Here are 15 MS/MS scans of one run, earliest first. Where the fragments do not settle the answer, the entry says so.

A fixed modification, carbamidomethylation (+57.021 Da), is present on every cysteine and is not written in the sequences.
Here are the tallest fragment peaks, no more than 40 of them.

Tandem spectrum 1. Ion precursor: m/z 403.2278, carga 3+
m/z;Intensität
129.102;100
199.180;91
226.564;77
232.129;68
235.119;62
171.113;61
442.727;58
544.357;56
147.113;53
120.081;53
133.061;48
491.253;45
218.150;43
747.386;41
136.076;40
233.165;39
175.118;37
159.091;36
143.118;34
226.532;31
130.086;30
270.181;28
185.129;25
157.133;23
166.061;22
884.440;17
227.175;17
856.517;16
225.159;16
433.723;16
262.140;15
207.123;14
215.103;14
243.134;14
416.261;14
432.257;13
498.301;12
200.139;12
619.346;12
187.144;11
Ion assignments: 129.102 y1-H2O+, 130.086 y1-NH3+, 147.113 y1+, 199.180 a2+, 227.175 b2+, 262.140 y2+, 433.723 y7-H2O++, 442.727 y7++, 491.253 y8++, 747.386 y6+, 884.440 y7+
Best hit: LLPHLDKEDK
ID confidence: 0.99
Modified residues: none
Precursor mass error: +0.6 ppm
Bonds covered: 5 of 9
Protein's organism: Fervidobacterium changbaicum
Peptide ends: one end was not made by the enzyme

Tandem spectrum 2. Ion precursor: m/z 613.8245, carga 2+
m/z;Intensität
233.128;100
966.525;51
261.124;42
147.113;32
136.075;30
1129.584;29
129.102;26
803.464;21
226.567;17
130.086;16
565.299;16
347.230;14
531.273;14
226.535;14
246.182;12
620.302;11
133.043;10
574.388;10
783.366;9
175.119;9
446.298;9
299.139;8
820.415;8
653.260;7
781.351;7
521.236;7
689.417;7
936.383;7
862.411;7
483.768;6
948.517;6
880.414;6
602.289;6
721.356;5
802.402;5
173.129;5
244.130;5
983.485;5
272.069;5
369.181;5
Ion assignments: 129.102 y1-H2O+, 130.086 y1-NH3+, 136.075 imm(Y), 147.113 y1+, 233.128 a2+, 244.130 int(DK), 246.182 y2+, 261.124 b2+, 347.230 y3+, 446.298 y4+, 483.768 y8++, 521.236 int(YNDK), 565.299 y9++, 574.388 y5+, 653.260 b5+, 689.417 y6+, 781.351 b6+, 803.464 y7+, 862.411 b7-H2O+, 880.414 b7+, 948.517 y8-H2O+, 966.525 y8+, 1129.584 y9+
Best hit: PYYNDKVTVK
ID confidence: 0.99
Modified residues: none
Precursor mass error: +0.1 ppm
Bonds covered: 9 of 9
Protein's organism: Fervidobacterium changbaicum
Peptide ends: one end was not made by the enzyme

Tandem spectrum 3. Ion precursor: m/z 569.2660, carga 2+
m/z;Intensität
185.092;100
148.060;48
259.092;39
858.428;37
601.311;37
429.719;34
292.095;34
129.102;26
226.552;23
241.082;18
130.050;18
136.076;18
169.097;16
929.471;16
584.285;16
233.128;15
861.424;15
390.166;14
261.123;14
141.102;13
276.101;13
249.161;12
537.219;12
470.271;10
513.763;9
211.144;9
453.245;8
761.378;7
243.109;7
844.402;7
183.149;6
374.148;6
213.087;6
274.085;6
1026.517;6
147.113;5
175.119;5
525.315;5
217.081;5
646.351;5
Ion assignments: 130.050 y1-H2O+, 136.076 imm(Y), 148.060 y1+, 211.144 b2-NH3+, 259.092 y2-H2O+, 374.148 int(QNM), 390.166 int(PYE), 453.245 b4-NH3+, 470.271 b4+, 537.219 y4+, 584.285 b5-NH3+, 601.311 b5+, 844.402 b7-NH3+, 861.424 b7+
Best hit: KVQNMPYEE
ID confidence: 0.99
Modified residues: none
Precursor mass error: +0.2 ppm
Bonds covered: 4 of 8
Protein's organism: Fervidobacterium changbaicum
Peptide ends: one end was not made by the enzyme

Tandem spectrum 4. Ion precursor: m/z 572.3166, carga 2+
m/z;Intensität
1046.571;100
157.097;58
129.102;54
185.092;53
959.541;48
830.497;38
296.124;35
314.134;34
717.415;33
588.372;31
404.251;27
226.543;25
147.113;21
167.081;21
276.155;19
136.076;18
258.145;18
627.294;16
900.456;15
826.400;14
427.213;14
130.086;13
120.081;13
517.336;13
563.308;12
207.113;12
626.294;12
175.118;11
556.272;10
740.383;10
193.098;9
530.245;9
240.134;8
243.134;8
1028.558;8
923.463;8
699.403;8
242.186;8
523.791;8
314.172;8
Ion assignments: 129.102 y1-H2O+, 130.086 y1-NH3+, 147.113 y1+, 157.097 a2+, 167.081 b2-H2O+, 185.092 b2+, 242.186 int(LK), 243.134 int(EL), 258.145 y2-H2O+, 276.155 y2+, 296.124 b3-H2O+, 314.134 b3+, 314.172 int(LEA), 404.251 y3+, 517.336 y4+, 523.791 y9++, 563.308 prec-H2O++, 588.372 y5+, 627.294 b6+, 699.403 y6-H2O+, 717.415 y6+, 740.383 b7+, 830.497 y7+, 959.541 y8+, 1028.558 y9-H2O+, 1046.571 y9+
Best hit: PSELEALKEK
ID confidence: 0.99
Modified residues: none
Precursor mass error: +0.3 ppm
Bonds covered: 9 of 9
Protein's organism: Fervidobacterium changbaicum
Peptide ends: one end was not made by the enzyme

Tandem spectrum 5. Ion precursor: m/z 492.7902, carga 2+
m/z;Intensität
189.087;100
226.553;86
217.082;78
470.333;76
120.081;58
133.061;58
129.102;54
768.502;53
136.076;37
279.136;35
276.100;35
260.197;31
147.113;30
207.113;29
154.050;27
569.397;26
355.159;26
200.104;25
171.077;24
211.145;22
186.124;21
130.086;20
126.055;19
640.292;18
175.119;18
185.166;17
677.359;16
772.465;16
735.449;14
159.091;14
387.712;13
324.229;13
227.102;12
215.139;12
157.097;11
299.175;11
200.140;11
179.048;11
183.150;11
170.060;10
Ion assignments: 129.102 y1-H2O+, 130.086 y1-NH3+, 147.113 y1+, 189.087 a2+, 217.082 b2+, 260.197 y2+, 324.229 int(PIL), 470.333 y4+, 569.397 y5+, 768.502 y7+
Best hit: SEAQVPILK
ID confidence: 0.99
Modified residues: none
Precursor mass error: +0.7 ppm
Bonds covered: 5 of 8
Protein's organism: Fervidobacterium changbaicum
Peptide ends: one end was not made by the enzyme

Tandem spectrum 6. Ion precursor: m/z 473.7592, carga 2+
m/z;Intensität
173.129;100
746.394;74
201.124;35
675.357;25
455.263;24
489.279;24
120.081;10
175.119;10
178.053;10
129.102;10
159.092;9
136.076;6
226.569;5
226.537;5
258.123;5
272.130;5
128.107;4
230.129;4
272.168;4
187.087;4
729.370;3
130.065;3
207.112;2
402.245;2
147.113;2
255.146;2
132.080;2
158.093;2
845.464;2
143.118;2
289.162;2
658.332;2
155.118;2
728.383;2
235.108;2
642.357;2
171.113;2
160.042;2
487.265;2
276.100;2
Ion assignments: 143.118 int(VA-CO), 158.093 y1-NH3+, 159.092 imm(W), 171.113 int(VA), 173.129 a2+, 175.119 y1+, 201.124 b2+, 230.129 int(AW-CO), 258.123 int(AW), 289.162 y2+, 402.245 y3+, 489.279 y4+, 658.332 y5-NH3+, 675.357 y5+, 728.383 y6-H2O+, 729.370 y6-NH3+, 746.394 y6+, 845.464 y7+
Best hit: TVAWSINR
ID confidence: 0.99
Modified residues: none
Precursor mass error: +0.7 ppm
Bonds covered: 7 of 7
Protein's organism: Fervidobacterium changbaicum
Peptide ends: one end was not made by the enzyme

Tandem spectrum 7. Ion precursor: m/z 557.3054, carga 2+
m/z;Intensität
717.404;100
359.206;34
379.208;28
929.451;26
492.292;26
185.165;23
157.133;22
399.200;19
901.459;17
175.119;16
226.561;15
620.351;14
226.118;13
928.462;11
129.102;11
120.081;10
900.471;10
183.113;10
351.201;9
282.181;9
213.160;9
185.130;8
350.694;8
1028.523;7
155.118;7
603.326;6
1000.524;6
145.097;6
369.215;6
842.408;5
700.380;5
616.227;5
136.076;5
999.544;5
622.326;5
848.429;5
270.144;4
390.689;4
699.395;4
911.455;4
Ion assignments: 120.081 imm(F), 175.119 y1+, 185.165 a2+, 213.160 b2+, 226.118 int(PQ), 282.181 b3-H2O+, 350.694 y6-NH3++, 359.206 y6++, 379.208 y3+, 399.200 y7-NH3++, 492.292 y4+, 603.326 y5-NH3+, 620.351 y5+, 622.326 b6+, 700.380 y6-NH3+, 717.404 y6+, 901.459 y8+, 1000.524 y9+
Best hit: IVSN(-17.03)PQLGFR
ID confidence: 0.75

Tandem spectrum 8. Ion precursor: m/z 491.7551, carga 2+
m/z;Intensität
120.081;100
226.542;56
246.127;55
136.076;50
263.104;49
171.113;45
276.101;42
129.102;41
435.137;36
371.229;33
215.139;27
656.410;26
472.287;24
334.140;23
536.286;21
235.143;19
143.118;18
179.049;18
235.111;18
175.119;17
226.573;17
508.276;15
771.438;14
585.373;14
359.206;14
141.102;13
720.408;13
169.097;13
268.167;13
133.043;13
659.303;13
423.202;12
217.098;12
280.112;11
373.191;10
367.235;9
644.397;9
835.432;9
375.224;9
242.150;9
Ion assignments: 120.081 imm(F), 175.119 y1+, 263.104 b2+, 334.140 b3+, 359.206 y3-CH4SO+, 423.202 y3+, 472.287 y4-CH4SO+, 536.286 y4+, 585.373 y5-CH4SO+, 656.410 y6-CH4SO+, 720.408 y6+, 771.438 y7-CH4SO+, 835.432 y7+
Best hit: FDALITM(+15.99)R
ID confidence: 0.99
Modified residues: oxidation on M7
Precursor mass error: +0.3 ppm
Bonds covered: 6 of 7
Protein's organism: Fervidobacterium changbaicum
Peptide ends: one end was not made by the enzyme

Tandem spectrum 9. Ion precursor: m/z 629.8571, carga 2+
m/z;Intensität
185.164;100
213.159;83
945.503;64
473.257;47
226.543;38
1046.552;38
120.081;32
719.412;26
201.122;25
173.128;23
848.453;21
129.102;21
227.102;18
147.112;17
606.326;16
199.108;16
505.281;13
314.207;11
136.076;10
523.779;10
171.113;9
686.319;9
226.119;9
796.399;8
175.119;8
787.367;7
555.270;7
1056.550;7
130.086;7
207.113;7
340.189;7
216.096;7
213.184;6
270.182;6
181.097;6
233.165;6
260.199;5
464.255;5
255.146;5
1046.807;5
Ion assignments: 129.102 y1-H2O+, 130.086 y1-NH3+, 147.112 y1+, 171.113 int(TP-CO), 173.128 int(VT-CO), 181.097 int(TP-H2O), 185.164 a2+, 199.108 int(TP), 201.122 int(VT), 213.159 b2+, 216.096 int(TN), 227.102 int(PE), 260.199 y2+, 314.207 b3+, 340.189 int(PEL), 464.255 y8-H2O++, 473.257 y8++, 505.281 y4+, 523.779 y9++, 606.326 y5+, 686.319 int(PELTNM), 719.412 y6+, 848.453 y7+, 945.503 y8+, 1046.552 y9+
Best hit: IVTPELTNMLK
ID confidence: 0.99
Modified residues: none
Precursor mass error: -0.5 ppm
Bonds covered: 8 of 10
Protein's organism: Fervidobacterium changbaicum
Peptide ends: one end was not made by the enzyme

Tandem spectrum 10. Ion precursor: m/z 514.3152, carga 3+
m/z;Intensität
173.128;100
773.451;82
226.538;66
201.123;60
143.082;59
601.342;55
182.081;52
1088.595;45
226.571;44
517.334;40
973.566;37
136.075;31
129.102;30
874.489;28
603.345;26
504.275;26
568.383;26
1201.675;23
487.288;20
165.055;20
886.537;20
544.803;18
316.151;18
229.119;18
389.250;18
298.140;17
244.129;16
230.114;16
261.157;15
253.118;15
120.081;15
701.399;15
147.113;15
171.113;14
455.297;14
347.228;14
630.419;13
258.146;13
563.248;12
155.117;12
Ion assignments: 129.102 y1-H2O+, 147.113 y1+, 155.117 b3-H2O++, 347.228 y3+, 455.297 b4+, 487.288 y9++, 517.334 y5+, 568.383 b5+, 630.419 y6+, 874.489 y8+, 973.566 y9+
Best hit: KVVQIVDELGISLK
ID confidence: 0.99
Modified residues: none
Precursor mass error: +0.1 ppm
Bonds covered: 7 of 13
Protein's organism: Fervidobacterium changbaicum
Peptide ends: one end was not made by the enzyme

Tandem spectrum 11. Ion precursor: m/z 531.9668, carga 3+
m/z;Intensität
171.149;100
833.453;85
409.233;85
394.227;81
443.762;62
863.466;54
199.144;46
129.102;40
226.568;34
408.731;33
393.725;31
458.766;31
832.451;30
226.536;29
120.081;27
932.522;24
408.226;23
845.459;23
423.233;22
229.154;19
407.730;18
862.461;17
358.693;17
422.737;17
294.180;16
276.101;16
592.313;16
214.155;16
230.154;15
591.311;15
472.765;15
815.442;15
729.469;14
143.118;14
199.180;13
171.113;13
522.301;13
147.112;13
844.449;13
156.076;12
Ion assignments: 156.076 y1+, 214.155 a2+
Best hit: QIIIETADALIKEH
ID confidence: 0.30

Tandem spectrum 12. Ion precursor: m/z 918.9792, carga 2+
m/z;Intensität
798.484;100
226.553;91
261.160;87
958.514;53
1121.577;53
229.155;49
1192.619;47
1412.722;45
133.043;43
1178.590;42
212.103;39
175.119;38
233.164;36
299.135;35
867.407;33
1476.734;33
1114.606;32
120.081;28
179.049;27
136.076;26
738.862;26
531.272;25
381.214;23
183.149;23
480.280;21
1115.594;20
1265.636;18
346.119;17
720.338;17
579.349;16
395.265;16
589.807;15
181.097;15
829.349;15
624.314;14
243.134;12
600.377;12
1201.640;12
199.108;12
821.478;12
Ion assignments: 120.081 imm(F), 175.119 y1+, 233.164 a2+, 261.160 b2+, 299.135 int(PNS), 589.807 y11++, 624.314 y12-H2O++, 720.338 y7+, 738.862 y14++, 867.407 y8+, 1114.606 y11-CH4SO+, 1178.590 y11+, 1201.640 y12-CH4SO+, 1265.636 y12+, 1412.722 y14-CH4SO+, 1476.734 y14+
Best hit: IFVPNSPTLFNAGM(+15.99)GVR selected as M+1
ID confidence: 0.90
Modified residues: oxidation on M14
Bonds covered: 7 of 16
Protein's organism: Fervidobacterium changbaicum

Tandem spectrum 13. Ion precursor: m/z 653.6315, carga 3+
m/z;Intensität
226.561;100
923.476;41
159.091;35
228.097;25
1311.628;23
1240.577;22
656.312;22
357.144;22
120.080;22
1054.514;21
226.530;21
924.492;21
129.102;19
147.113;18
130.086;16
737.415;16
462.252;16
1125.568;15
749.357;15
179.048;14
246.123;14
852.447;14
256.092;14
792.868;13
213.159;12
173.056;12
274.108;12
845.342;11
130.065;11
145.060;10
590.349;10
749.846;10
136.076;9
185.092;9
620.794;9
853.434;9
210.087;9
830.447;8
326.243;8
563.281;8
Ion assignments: 120.080 imm(F), 129.102 y1-H2O+, 130.086 y1-NH3+, 145.060 a2+, 147.113 y1+, 159.091 imm(W), 173.056 b2+, 256.092 b3-H2O+, 274.108 b3+, 357.144 b4-H2O+, 462.252 y4+, 563.281 y10++, 590.349 y5+, 620.794 y11++, 656.312 y12++, 737.415 y6+, 749.357 y13++, 792.868 y14++, 852.447 y7+, 923.476 y8+, 1054.514 y9+, 1125.568 y10+, 1240.577 y11+, 1311.628 y12+
Best hit: DGTTSWADAMADFKDSLK
ID confidence: 0.99
Modified residues: none
Precursor mass error: -0.0 ppm
Bonds covered: 14 of 17
Protein's organism: Fervidobacterium changbaicum
Peptide ends: one end was not made by the enzyme

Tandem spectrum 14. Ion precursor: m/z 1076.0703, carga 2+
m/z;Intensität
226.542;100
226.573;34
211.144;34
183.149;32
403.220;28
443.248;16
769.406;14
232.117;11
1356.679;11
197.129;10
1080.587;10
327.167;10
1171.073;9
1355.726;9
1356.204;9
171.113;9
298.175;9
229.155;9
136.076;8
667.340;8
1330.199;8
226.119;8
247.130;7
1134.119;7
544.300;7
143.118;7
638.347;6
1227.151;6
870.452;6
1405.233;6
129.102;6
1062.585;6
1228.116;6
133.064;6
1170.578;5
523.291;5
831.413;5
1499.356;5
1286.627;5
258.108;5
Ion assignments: 136.076 imm(Y), 247.130 y2+, 443.248 y4+, 544.300 y5+, 667.340 b6+, 769.406 y7+, 870.452 y8+, 1062.585 y10-H2O+, 1080.587 y10+
Best hit: QINPDVVAAYPITPQTPVVE
ID confidence: 0.85
Competing matches: IQNPDVVAAYPITPQTPVVE (prob. 0.05)
These differ by one swap of neighbours.
Modified residues: none
Precursor mass error: +0.1 ppm
Bonds covered: 7 of 19
Protein's organism: Fervidobacterium changbaicum
Peptide ends: one end was not made by the enzyme

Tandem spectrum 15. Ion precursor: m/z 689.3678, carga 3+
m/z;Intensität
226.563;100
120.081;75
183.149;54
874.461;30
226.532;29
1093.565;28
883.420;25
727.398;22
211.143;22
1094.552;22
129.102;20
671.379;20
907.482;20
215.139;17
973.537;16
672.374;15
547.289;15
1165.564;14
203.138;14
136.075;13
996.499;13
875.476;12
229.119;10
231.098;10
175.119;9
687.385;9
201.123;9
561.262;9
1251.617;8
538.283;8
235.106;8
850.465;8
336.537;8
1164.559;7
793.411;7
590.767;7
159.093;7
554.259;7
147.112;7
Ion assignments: 120.081 imm(F), 129.102 y1-H2O+, 147.112 y1+, 211.143 b2-NH3+, 538.283 y9-H2O++, 547.289 y9++, 554.259 y4+, 727.398 b7+, 874.461 b8+, 883.420 y7+, 973.537 b9+, 996.499 y8+, 1093.565 y9+
Best hit: KVVEGVDFVPLTVEFMEK
ID confidence: 0.90
Modified residues: none
Precursor mass error: +0.5 ppm
Bonds covered: 7 of 17
Protein's organism: Fervidobacterium changbaicum
Peptide ends: one end was not made by the enzyme

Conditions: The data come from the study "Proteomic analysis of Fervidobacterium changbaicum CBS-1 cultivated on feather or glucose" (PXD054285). The biological source of the sample is Fervidobacterium changbaicum. The proteins underwent trypsin digestion. Data acquired on Orbitrap Exploris 480.